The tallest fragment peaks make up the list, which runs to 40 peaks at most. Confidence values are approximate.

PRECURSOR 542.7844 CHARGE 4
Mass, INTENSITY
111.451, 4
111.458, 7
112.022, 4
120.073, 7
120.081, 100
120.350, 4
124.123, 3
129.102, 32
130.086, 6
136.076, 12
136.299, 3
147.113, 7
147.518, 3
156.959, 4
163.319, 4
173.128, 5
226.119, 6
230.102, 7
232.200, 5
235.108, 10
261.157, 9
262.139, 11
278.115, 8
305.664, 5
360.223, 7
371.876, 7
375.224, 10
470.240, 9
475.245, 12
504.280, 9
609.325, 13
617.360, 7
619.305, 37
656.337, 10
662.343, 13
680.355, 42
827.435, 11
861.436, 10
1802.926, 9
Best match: EREQIKSLNNQFASFIDK selected as M+1 (prob. 0.90)
Chemical formula: C95H151N27O31
Calculated mass: 2166.1069 Da
Intensity explained: 58%
Cleavages seen: 7 of 17
Ions assigned: 120.081 [Imm-F] | 129.102 [y1-H2O] | 130.086 [y1-NH3] | 147.113 [y1] | 235.108 [SF internal] | 262.139 [y2] | 375.224 [y3] | 504.280 [y4-H2O] | 609.325 [y5] | 656.337 [b5] | 662.343 [y6-H2O] | 680.355 [y6] | 827.435 [y7]

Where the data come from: Material from Homo sapiens was analysed. The digestion used trypsin. Which fragmentation method? HCD.